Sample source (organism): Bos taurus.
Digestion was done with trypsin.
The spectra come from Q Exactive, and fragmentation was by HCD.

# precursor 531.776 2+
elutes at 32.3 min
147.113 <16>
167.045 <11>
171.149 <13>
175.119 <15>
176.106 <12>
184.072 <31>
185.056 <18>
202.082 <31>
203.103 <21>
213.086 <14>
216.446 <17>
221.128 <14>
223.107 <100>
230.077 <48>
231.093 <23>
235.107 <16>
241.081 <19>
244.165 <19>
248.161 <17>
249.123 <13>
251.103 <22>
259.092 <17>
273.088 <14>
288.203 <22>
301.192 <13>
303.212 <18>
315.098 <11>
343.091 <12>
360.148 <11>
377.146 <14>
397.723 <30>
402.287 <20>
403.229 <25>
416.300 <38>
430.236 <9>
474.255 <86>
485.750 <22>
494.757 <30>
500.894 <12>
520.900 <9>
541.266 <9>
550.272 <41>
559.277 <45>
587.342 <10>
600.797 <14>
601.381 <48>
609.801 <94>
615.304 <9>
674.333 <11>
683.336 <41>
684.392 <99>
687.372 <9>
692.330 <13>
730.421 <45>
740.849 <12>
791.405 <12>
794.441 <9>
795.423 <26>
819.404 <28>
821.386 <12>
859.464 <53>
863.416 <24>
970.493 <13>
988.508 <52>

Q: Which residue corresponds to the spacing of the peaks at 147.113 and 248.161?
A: A difference of 101.048 is observed; it matches threonine (T), residue mass 101.048.

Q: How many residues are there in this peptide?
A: Number of residues: 9.

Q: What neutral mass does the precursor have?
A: The neutral mass is 1061.537 Da, from (m/z − 1.00728) × 2.

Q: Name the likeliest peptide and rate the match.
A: SYQPLPETK (high)

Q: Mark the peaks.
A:
147.113,y1
223.107,a2
248.161,y2
251.103,b2
397.723,y7-H2O++
474.255,y4
587.342,y5
684.392,y6
794.441,y7-H2O
795.423,y7-NH3

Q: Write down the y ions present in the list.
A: y1, y2, y4, y5 and y6.

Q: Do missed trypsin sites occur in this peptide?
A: None.

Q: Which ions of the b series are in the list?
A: b2.